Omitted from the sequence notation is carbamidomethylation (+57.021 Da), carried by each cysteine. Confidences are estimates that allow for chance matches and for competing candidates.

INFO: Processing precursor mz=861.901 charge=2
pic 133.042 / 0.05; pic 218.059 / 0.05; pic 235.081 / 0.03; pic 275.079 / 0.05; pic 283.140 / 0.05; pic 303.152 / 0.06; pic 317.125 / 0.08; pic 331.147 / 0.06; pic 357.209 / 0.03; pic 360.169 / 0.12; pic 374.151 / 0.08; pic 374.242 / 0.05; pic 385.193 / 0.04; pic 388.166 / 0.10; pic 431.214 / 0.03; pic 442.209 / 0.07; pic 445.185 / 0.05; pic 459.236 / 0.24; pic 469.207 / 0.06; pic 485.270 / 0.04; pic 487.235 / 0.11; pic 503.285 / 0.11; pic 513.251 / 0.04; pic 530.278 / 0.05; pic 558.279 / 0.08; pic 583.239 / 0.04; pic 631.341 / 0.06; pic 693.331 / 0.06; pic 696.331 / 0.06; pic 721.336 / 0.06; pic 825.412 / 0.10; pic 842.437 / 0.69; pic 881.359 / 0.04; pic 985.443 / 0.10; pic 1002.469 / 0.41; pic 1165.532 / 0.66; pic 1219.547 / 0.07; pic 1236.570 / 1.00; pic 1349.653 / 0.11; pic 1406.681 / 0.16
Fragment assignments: 1236.570 y10, 842.437 y7, 1165.532 y9, 1002.469 y8, 459.236 a5, 1406.681 y12, 487.235 b5, 503.285 y4, 1349.653 y11, 388.166 internal GCGI, 985.443 y8-NH3, 825.412 y7-NH3, 317.125 b3, 374.151 b4, 558.279 b6, 1219.547 y10-NH3, 631.341 y5, 696.331 internal PNQENL, 721.336 b7, 331.147 internal CGI, 469.207 internal PNQE, 275.079 internal GCG, 133.042 immonium C(cam), 374.242 y3, 218.059 internal GC, 530.278 a6, 485.270 y4-H2O, 881.359 b8, 357.209 y3-NH3
Peptide call: VGCGIAYCPNQENLK
Match confidence: 99%
Modifications: only the fixed ones; Elemental formula: C72H115N21O24S2; Calculated mass: 1721.7865 Da; Bonds covered: 9 of 14; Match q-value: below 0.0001; Precursor neutral mass: 1721.787 Da; Order not fixed by the main ion series: V1-C3, P9-N10, N13-K15

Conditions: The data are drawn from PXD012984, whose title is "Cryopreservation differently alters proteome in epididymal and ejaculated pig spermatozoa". Taxonomy: Sus scrofa domesticus. Sperm pellets extracted in urea/thiourea/CHAPS buffer, cleaned by 1D SDS-PAGE, in-gel trypsin digestion; nanoLC C18 180 min gradient on TripleTOF 5600, data-dependent acquisition for the spectral library and SWATH for quantification. The sample: material: spermatozoa. Digest: trypsin. Instrument used: TripleTOF 5600.